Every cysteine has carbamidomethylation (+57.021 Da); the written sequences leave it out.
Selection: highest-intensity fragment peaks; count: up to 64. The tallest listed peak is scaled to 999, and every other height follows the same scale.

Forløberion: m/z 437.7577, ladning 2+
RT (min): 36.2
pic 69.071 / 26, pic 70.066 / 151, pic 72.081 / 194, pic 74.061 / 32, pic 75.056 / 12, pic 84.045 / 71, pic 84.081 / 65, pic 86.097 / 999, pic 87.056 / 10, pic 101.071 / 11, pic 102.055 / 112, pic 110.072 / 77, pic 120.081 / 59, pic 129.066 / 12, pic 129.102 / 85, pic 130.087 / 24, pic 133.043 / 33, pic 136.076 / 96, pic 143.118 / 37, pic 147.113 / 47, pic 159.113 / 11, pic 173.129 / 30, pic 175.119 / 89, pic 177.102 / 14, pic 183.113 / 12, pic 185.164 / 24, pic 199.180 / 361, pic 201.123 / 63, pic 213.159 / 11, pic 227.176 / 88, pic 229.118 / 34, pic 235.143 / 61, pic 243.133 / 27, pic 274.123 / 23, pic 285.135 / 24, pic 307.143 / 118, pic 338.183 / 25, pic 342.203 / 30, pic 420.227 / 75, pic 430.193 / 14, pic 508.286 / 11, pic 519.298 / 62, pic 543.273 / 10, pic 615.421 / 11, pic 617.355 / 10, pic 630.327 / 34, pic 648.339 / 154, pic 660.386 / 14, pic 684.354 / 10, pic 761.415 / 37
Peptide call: IIEVLCK
Est. probability: 99%
Calculated mass: 873.4994 Da | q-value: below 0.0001 | Protein match: Retinoblastoma-associated protein (RB1, P06400) | Position in protein: 273-279 | Protein's organism: Homo sapiens | Neutral mass: 873.501 Da
Ion assignments:
| m/z | ion |
|---|---|
| 72.081 | imm. V |
| 84.045 | imm. E-H2O |
| 84.081 | imm. K-NH3 |
| 86.097 | imm. L/I |
| 102.055 | imm. E |
| 129.102 | y1-H2O+ |
| 130.087 | y1-NH3+ |
| 133.043 | imm. C(cam) |
| 147.113 | y1+ |
| 185.164 | internal-VL-CO |
| 199.180 | a2+ |
| 201.123 | internal-EV-CO |
| 213.159 | internal-VL |
| 227.176 | b2+ |
| 229.118 | internal-EV |
| 243.133 | internal-IE |
| 274.123 | internal-LC |
| 307.143 | y2+ |
| 342.203 | internal-IEV |
| 420.227 | y3+ |
| 519.298 | y4+ |
| 630.327 | y5-H2O+ |
| 648.339 | y5+ |
| 761.415 | y6+ |

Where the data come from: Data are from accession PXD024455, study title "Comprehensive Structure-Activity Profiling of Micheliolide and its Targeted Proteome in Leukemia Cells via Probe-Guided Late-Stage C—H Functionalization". Organism of origin: Homo sapiens. The sample: strain: M9-ENL1; material: cell lysate; extract: neutravidin pull-down with biotinylated micheliolide probe. The sample was digested using trypsin. Data were collected with HCD fragmentation on Q Exactive Plus.